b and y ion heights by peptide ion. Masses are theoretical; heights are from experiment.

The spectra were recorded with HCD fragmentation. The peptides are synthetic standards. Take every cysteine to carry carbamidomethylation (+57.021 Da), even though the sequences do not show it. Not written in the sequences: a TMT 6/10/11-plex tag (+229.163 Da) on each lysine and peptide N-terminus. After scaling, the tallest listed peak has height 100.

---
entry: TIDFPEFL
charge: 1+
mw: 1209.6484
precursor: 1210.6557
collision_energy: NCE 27
masses: [559.329, 706.397, 932.493, 1079.561, 444.302, 331.218, 505.266, 803.450, 652.334, 279.170]
heights: [100, 84, 20, 20, 18, 9, 7, 5, 4, 1]
label: ["b3", "b4", "b6", "b7", "b2", "b1", "y4", "b5", "y5", "y2"]

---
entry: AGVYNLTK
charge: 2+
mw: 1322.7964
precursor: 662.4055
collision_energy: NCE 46
masses: [358.229, 457.297, 734.403, 301.207, 376.276, 477.323, 620.361, 590.407, 704.450, 867.514, 847.488, 1023.604]
heights: [100, 70, 56, 46, 46, 35, 34, 17, 11, 10, 8, 3]
label: ["b2", "b3", "b5", "b1", "y1", "y2", "b4", "y3", "y4", "y5", "b6", "y7"]

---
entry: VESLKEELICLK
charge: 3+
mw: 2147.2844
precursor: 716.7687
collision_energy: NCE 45
masses: [376.276, 637.374, 649.390, 458.281, 545.313, 329.239, 693.916, 489.360, 658.397, 762.474, 572.853, 875.559, 508.331, 1004.601, 750.458, 1273.740, 1133.644, 1144.698, 1015.655, 910.534, 846.013]
heights: [100, 80, 66, 57, 49, 44, 35, 32, 29, 29, 27, 17, 13, 13, 12, 11, 10, 8, 5, 4, 3]
label: ["y1", "b7^2", "y3", "b2", "b3", "b1", "b8^2", "y2", "b4", "y4", "b6^2", "y5", "b5^2", "y6", "b9^2", "b7", "y7", "b6", "b5", "y11^2", "y10^2"]

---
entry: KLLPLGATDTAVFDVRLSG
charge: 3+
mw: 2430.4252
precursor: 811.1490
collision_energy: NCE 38
masses: [407.302, 531.325, 350.760, 684.437, 540.881, 813.596, 512.370, 1064.573, 576.399, 700.512, 294.218, 587.428, 734.961, 793.420, 770.479, 963.526, 455.828, 892.489, 1408.707, 1179.600, 626.923, 1618.844, 646.352, 1280.648, 951.061, 432.257, 820.013, 1023.733, 1080.755, 1351.685, 1151.792, 1521.791, 276.155]
heights: [100, 99, 54, 37, 29, 25, 23, 23, 21, 19, 18, 16, 15, 15, 13, 13, 12, 12, 11, 10, 9, 9, 8, 8, 6, 5, 4, 3, 3, 3, 2, 2, 1]
label: ["b3^2", "y5", "b2^2", "b9^2", "b6^2", "b3", "b5^2", "y10", "b7^2", "b2", "b1^2", "b1", "b10^2", "y7", "b11^2", "y9", "b4^2", "y8", "y14", "y11", "b8^2", "y16", "y6", "y12", "b14^2", "y4", "b12^2", "b5", "b6", "y13", "b7", "y15", "y3"]

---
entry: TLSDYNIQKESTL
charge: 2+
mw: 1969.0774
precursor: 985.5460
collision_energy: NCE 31
masses: [646.361, 825.959, 761.438, 331.218, 919.999, 869.475, 444.302, 1324.731, 923.467, 806.482, 934.541, 1036.551, 531.334, 809.424, 1161.668, 1164.610, 1526.790, 1047.625, 1639.874, 1439.758, 233.150]
heights: [100, 77, 49, 47, 47, 43, 35, 35, 27, 26, 26, 19, 18, 13, 12, 12, 12, 11, 6, 5, 1]
label: ["b4", "b10^2", "b9^2", "b1", "b12^2", "b11^2", "b2", "y9", "b6", "y5", "y6", "b7", "b3", "b5", "y8", "b8", "y11", "y7", "y12", "y10", "y2"]

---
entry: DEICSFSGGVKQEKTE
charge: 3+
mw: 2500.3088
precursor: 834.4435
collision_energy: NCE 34
masses: [345.197, 474.240, 587.324, 747.354, 958.003, 606.366, 610.866, 717.422, 735.409, 819.932, 863.467, 1014.545, 1079.067, 688.911, 877.988, 948.482, 981.455, 1220.725]
heights: [100, 75, 33, 25, 25, 17, 17, 17, 17, 17, 17, 17, 17, 8, 8, 8, 8, 8]
label: ["b1", "b2", "b3", "b4", "y13^2", "y3", "y6^2", "y9^2", "y4", "b11^2", "y5", "y14^2", "y15^2", "y8^2", "y12^2", "b13^2", "b6", "y6"]

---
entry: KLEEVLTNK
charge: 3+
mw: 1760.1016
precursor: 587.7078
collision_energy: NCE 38
masses: [479.802, 803.519, 529.337, 591.366, 585.879, 415.281, 704.450, 490.319, 376.276, 636.402, 958.597, 294.218, 932.561, 350.760, 1057.666, 1170.750, 693.424, 1174.688, 829.555, 1061.604, 700.512]
heights: [100, 82, 68, 68, 52, 38, 34, 31, 25, 14, 12, 11, 10, 8, 7, 6, 5, 5, 4, 4, 2]
label: ["b4^2", "y5", "b5^2", "y3", "b6^2", "b3^2", "y4", "y2", "y1", "b7^2", "b4", "b1^2", "y6", "b2^2", "b5", "b6", "b8^2", "y8", "b3", "y7", "b2"]

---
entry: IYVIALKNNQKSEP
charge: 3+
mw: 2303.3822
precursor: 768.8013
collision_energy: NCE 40
masses: [343.254, 605.386, 506.318, 718.470, 789.507, 687.450, 981.575, 1045.548, 689.403, 793.967, 850.509, 902.591, 630.428, 931.505, 744.471, 808.500, 817.462, 900.043, 701.906, 116.071, 758.448, 1402.805]
heights: [100, 82, 78, 51, 49, 21, 20, 19, 17, 15, 15, 14, 12, 12, 11, 11, 11, 11, 10, 9, 9, 8]
label: ["b1", "b3", "b2", "b4", "b5", "b8^2", "y13^2", "y7", "y4", "y10^2", "y11^2", "b6", "b7^2", "y6", "b9^2", "b10^2", "y5", "y12^2", "y8^2", "y1", "y9^2", "y8"]